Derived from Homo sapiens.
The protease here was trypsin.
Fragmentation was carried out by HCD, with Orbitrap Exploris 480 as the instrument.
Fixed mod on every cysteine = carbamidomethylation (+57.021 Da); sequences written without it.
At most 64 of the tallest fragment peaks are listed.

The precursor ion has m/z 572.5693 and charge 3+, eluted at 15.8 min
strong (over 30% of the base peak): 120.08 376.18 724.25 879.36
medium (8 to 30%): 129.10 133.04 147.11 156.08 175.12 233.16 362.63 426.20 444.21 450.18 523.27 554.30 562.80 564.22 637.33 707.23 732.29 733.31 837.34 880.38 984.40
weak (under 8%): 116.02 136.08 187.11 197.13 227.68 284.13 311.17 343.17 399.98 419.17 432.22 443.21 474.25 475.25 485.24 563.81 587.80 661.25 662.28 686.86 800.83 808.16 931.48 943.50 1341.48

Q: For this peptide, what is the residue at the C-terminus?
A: Arginine, R.

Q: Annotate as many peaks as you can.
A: y1 +R 175.12 | y3 +CD 450.18 | y4 +N 564.22 | y5 +C 724.25 | y5^2 362.63 | y6 +I 837.34 | y6^2 419.17 | y7 +F 984.40 | b5 661.25 | b6 +A 732.29 | b7 +F 879.36 | y5-NH3 707.23 | imm F 120.08 | imm C(cam) 133.04

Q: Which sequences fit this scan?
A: NKECEAFICNCDR, 99%

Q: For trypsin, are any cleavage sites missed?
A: 1, on the C-terminal side of K2.

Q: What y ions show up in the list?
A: y1, y3, y4, y5, y6 and y7.